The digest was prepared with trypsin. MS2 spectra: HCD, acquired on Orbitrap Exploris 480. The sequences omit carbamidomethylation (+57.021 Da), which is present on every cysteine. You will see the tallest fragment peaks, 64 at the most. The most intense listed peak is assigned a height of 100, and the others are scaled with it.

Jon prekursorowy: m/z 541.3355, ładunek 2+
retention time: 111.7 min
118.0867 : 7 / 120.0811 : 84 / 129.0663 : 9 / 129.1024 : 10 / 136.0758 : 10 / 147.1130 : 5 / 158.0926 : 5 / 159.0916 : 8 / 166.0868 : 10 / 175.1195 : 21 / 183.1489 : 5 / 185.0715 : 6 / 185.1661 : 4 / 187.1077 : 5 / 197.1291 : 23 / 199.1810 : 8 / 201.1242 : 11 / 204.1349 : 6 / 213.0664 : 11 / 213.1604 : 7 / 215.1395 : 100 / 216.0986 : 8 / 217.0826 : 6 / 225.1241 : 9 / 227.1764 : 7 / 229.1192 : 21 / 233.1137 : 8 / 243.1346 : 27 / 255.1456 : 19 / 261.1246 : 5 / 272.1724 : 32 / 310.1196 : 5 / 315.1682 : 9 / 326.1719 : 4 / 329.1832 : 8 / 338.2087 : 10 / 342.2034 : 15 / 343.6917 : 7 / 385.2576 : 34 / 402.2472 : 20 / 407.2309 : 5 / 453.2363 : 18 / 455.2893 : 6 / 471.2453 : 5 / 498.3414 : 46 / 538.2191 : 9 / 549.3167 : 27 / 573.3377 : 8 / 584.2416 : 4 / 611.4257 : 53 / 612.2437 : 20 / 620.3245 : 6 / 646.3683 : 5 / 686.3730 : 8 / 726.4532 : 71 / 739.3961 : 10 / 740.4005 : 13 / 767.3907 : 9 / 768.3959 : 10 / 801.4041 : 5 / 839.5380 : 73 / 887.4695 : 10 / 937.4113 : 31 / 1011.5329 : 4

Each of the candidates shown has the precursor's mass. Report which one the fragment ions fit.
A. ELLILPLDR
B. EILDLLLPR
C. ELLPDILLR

Select B (EILDLLLPR). Matches among the b and y ions: 4 for A, 9 for B and 4 for C.

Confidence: very high, 99%
Marked peaks:
  158.0926 y(1)-17
  175.1195 y(1)
  199.1810 int. IL-28
  201.1242 int. LD-28
  215.1395 a(2)
  225.1241 b(2)-18
  227.1764 int. IL
  229.1192 int. LD
  243.1346 b(2)
  255.1456 y(2)-17
  272.1724 y(2)
  338.2087 b(3)-18
  342.2034 int. ILD
  385.2576 y(3)
  453.2363 b(4)-18
  455.2893 int. ILDL
  471.2453 b(4)
  498.3414 y(4)
  611.4257 y(5)
  726.4532 y(6)
  839.5380 y(7)